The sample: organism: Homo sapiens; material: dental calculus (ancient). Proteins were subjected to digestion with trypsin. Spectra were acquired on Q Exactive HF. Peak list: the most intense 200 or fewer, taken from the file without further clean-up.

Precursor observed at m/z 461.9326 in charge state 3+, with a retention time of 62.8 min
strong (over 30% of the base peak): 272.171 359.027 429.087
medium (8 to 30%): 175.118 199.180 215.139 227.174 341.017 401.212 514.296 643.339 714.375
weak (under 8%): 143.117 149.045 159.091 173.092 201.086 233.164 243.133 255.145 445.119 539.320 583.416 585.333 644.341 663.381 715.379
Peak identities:
m/z 175.12: y1
m/z 272.17: y2
m/z 401.21: y3
m/z 514.30: y4
m/z 643.34: y5
m/z 714.38: y6
m/z 227.17: b2
m/z 255.15: y2-NH3
m/z 539.32: b6-H2O
m/z 199.18: a2
m/z 173.09: int. AE-CO
m/z 201.09: int. AE
m/z 215.14: int. EL-CO
m/z 243.13: int. EL
m/z 644.34: y5 13C
m/z 715.38: y6 13C
Interpretation: LLGVSSIAELEPR
Conf.: 50%
Also possible: LLGVSSLAELEPR - 50%
Mass alone cannot separate the I and L versions.
Observed mass: 1382.776 Da